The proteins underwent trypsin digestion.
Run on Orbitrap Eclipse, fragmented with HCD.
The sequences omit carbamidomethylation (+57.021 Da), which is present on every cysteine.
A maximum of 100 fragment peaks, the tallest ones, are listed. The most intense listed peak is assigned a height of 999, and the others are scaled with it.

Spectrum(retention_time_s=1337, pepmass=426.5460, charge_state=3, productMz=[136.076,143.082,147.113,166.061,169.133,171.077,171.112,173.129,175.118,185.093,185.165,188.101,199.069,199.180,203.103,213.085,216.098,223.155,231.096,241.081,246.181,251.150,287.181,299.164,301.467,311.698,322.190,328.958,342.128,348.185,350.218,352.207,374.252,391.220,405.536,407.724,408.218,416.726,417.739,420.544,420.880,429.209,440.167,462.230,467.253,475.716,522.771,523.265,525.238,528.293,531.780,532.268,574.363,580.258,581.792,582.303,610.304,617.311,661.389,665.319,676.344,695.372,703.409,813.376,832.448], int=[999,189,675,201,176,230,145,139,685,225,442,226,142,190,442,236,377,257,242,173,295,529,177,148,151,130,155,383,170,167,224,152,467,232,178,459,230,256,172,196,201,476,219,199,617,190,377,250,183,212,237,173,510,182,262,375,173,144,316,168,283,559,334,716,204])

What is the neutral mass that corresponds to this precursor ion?
Applying (m/z − 1.00728) × 3 yields 1276.616 Da.

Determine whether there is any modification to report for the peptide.
Negative.

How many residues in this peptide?
The peptide has 11 residues.

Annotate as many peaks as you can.
y1 = 175.12 | y3 = 374.25 | y5 = 574.36 | y6 = 703.41 | y6²⁺ = 352.21 | y7 = 832.45 | y7²⁺ = 416.73 | y8²⁺ = 467.25 | y9²⁺ = 531.78 | y10²⁺ = 582.30 | b2 = 216.10 | y7-H2O²⁺ = 407.72 | y7-NH3²⁺ = 408.22 | y9-H2O²⁺ = 522.77 | y9-NH3²⁺ = 523.27 | b2-NH3 = 199.07 | a2 = 188.10 | p-H2O³⁺ = 420.54 | p-NH3³⁺ = 420.88

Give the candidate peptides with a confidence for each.
  NTETEESLAKR: 0.99

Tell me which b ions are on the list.
b2.

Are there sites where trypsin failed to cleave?
Yes, 1; the enzyme did not cut after K10.

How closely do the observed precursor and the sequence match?
The theoretical m/z is 426.5492, which gives an error of -7.6 ppm.